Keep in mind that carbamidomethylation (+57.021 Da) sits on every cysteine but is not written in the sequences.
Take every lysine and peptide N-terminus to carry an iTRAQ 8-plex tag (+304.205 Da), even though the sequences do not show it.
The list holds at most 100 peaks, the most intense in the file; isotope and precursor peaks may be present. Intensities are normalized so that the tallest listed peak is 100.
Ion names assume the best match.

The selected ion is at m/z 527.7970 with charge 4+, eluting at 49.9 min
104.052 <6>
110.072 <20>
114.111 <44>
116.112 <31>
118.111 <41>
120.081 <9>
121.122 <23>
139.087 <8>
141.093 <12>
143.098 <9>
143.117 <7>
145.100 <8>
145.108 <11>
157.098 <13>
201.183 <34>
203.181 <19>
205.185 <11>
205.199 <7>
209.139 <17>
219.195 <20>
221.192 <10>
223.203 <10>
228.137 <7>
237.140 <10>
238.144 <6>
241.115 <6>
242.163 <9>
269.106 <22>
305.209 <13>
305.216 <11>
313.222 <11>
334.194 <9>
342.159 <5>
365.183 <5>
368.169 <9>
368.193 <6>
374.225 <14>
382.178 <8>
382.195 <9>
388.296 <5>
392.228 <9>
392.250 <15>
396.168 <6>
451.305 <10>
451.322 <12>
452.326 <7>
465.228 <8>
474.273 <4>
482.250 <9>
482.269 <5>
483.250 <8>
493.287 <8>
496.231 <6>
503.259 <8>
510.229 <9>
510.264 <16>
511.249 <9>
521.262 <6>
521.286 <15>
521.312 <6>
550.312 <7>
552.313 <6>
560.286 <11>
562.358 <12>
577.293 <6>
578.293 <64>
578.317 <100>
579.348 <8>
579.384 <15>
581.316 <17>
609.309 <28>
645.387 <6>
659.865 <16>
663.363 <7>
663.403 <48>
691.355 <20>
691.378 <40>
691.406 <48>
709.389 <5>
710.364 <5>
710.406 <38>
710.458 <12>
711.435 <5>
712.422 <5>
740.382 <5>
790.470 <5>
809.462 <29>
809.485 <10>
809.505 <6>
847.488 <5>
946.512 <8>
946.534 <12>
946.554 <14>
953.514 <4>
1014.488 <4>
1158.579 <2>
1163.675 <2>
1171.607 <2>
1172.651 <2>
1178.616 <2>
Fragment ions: 451.322 [y1+], 579.384 [y2+], 710.406 [y3+], 809.485 [y4+], 946.554 [y5+], 659.865 [y9++], 709.389 [y10++], 392.250 [b1+], 521.286 [b2+], 578.317 [b3+], 691.406 [b4+], 790.470 [b5+], 847.488 [b6+], 562.358 [y2-NH3+], 493.287 [a2+], 550.312 [a3+], 663.403 [a4+], 228.137 [internal VGA], 382.195 [internal LMH], 104.052 [imm. M], 110.072 [imm. H], 305.216 [cleaved tag], 114.111 [reporter ion], 116.112 [reporter ion], 118.111 [reporter ion], 121.122 [reporter ion], 452.326 [y1+ M+1]
Best candidate: SEGLVGALMHVMQK [confident]
PTMs: only the fixed ones
Formula: C78[13C]14H158N24[15N]2O25S2
Monoisotopic mass: 2107.1743 Da
Precursor error: -7.3 ppm
Cleavages seen: 11 of 13
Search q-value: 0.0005
Neutral mass: 2107.159 Da
Order not fixed by the main ion series: A7-M9

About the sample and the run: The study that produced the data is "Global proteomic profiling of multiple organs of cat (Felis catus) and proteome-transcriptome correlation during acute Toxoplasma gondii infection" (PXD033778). The sample was taken from Felis catus. Sample details: time: 7 days post-infection. Digestion: trypsin. The measurements were made on TripleTOF 5600.